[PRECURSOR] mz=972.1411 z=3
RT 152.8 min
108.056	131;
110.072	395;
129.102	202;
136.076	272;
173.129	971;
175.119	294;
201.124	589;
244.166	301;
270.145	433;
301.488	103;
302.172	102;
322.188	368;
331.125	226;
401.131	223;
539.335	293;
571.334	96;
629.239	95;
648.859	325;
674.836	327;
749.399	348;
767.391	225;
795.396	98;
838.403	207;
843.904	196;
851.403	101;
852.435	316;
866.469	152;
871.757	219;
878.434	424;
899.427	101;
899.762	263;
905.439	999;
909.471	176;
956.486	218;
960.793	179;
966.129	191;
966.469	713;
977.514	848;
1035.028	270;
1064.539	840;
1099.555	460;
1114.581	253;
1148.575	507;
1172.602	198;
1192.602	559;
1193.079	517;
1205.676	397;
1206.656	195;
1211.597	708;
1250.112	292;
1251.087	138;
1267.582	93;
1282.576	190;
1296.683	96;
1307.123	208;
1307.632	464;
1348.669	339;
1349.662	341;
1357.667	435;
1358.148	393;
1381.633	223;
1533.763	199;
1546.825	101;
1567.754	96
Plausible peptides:
1. SLTNDWEDHLAVK(+57.02)HFSVEGQLEFR	high, 90%
Modifications: carbamidomethylation on K13
Elemental formula: C130H192N36O41
Calculated mass: 2913.4046 Da
Precursor mass error: -1.1 ppm
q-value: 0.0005
Observed mass: 2913.401 Da
Order not fixed by the main ion series: S1-L2, D8-L10, G19-E22
Annotated peaks: 110.072 -> H immonium, 173.129 -> a2, 175.119 -> y1, 201.124 -> b2, 302.172 -> b3, 322.188 -> y2, 331.125 -> internal TND, 674.836 -> y11^2+, 749.399 -> y6, 767.391 -> y12^2+, 843.904 -> b14-NH3^2+, 852.435 -> y14^2+, 871.757 -> y21^3+, 878.434 -> y7, 905.439 -> y22^3+, 966.129 -> prec-H2O^3+, 966.469 -> prec-NH3^3+, 977.514 -> y8, 1035.028 -> y17^2+, 1064.539 -> y9, 1099.555 -> y18^2+, 1192.602 -> y19^2+, 1211.597 -> y10, 1250.112 -> y20^2+, 1282.576 -> b11, 1307.123 -> y21^2+, 1307.632 -> y21^2+ isotope, 1348.669 -> y11, 1349.662 -> y11 isotope, 1357.667 -> y22^2+, 1381.633 -> b12, 1533.763 -> y12

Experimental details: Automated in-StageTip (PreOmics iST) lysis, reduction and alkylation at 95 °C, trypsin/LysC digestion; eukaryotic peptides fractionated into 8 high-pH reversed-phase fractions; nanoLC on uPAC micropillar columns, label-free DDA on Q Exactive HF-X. Conditions of this sample: organism: Gallus gallus; fraction: high-pH fraction 7. The proteins were cleaved with trypsin. Fragmented by HCD.